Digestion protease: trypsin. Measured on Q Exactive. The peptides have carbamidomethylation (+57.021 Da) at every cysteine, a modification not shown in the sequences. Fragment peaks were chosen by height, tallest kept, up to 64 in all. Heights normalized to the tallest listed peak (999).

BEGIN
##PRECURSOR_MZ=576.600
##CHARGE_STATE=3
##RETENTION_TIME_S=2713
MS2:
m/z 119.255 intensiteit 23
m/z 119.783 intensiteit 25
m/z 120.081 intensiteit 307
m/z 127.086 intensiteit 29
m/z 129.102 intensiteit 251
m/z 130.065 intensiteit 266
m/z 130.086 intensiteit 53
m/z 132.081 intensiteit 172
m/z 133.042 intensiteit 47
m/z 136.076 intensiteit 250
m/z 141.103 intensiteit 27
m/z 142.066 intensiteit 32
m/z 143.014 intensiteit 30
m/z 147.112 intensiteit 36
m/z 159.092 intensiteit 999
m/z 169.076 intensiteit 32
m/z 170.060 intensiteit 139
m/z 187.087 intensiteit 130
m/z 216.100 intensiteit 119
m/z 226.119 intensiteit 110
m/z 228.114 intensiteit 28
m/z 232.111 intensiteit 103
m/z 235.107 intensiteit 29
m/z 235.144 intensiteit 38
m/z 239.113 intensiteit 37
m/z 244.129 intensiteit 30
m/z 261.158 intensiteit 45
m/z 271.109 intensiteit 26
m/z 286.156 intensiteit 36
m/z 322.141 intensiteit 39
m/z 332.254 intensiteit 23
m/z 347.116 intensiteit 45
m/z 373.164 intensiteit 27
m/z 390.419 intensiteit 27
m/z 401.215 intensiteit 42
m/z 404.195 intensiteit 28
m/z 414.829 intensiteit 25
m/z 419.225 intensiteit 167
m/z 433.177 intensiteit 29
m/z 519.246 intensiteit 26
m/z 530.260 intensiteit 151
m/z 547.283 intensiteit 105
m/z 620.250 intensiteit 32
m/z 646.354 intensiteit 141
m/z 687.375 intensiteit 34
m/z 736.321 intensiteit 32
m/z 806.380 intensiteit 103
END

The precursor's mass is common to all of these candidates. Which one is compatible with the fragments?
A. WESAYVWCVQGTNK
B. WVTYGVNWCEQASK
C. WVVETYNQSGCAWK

Select A (WESAYVWCVQGTNK).

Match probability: 99%
Fragment annotation:
- y1-H2O, 129.102
- y1-NH3, 130.086
- immonium C(cam), 133.042
- immonium Y, 136.076
- y1, 147.112
- immonium W, 159.092
- internal AY, 235.107
- y2-NH3, 244.129
- y2, 261.158
- internal VW, 286.156
- internal SAY, 322.141
- internal WC, 347.116
- y4-H2O, 401.215
- y4, 419.225
- y5-NH3, 530.260
- y5, 547.283
- y6, 646.354
- y7, 806.380